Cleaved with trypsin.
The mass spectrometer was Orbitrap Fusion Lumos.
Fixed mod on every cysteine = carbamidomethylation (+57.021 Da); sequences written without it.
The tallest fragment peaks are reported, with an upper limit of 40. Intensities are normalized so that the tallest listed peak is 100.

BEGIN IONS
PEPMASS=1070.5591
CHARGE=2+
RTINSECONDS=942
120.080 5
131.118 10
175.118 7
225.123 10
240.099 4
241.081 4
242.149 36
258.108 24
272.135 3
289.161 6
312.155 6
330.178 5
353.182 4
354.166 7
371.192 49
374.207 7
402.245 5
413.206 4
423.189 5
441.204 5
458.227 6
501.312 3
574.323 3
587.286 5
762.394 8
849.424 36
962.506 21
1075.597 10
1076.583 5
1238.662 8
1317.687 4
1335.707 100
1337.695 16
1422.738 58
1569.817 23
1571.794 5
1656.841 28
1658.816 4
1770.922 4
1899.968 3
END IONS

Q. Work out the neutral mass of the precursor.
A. A neutral mass of 2139.104 Da follows from (m/z − 1.00728) × 2.

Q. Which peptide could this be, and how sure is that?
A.
  IQELSFSPYLISCTVINR - 0.99

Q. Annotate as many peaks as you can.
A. 175.118 is y1, 289.161 is y2, 402.245 is y3, 501.312 is y4, 762.394 is y6, 849.424 is y7, 962.506 is y8, 1075.597 is y9, 1238.662 is y10, 1335.707 is y11, 1422.738 is y12, 1569.817 is y13, 1656.841 is y14, 242.149 is b2, 371.192 is b3, 272.135 is y2-NH3, 1317.687 is y11-H2O, 225.123 is b2-NH3, 353.182 is b3-H2O, 354.166 is b3-NH3, 240.099 is internal QE-H2O, 258.108 is internal QE, 374.207 is internal PYL, 458.227 is internal QELS, 574.323 is internal PYLIS, 120.080 is immonium F

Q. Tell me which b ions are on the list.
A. b2 and b3.

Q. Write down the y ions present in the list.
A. y1, y2, y3, y4, y6, y7, y8, y9, y10, y11, y12, y13 and y14.